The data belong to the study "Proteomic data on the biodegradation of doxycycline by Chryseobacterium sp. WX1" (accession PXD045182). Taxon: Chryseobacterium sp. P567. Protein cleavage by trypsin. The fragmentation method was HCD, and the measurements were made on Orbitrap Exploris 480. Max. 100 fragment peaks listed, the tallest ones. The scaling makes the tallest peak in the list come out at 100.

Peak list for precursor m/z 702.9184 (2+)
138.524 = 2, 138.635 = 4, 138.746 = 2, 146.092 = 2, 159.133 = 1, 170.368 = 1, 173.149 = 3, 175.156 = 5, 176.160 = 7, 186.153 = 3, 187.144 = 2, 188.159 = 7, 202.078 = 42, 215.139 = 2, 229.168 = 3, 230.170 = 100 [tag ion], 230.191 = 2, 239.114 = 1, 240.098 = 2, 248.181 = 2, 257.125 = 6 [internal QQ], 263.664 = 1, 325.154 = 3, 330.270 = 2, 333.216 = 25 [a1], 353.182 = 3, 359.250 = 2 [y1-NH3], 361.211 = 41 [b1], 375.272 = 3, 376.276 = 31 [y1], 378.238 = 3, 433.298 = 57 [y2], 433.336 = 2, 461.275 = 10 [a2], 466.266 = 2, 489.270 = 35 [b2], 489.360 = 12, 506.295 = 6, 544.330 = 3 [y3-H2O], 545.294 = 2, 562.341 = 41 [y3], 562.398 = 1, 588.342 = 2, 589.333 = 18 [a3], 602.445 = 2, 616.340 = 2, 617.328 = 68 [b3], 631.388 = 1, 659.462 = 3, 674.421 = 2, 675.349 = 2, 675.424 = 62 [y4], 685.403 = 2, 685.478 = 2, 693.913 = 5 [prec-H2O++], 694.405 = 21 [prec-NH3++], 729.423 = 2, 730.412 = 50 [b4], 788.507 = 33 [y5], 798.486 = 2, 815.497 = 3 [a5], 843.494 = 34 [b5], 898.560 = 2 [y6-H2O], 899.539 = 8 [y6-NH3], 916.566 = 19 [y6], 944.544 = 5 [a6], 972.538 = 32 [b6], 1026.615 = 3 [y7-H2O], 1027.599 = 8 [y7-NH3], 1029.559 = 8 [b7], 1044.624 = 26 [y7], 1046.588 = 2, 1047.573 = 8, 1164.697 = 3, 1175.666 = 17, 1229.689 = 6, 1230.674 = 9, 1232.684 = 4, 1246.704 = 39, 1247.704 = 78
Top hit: (+229.16)-MQQILEGK(+229.16)
Estimated confidence: confident
Molecular formula: C56[13C]8H111N13[15N]2O17S; Backbone bonds with an ion: 7 of 7; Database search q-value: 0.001; Residues whose order the peaks leave open: none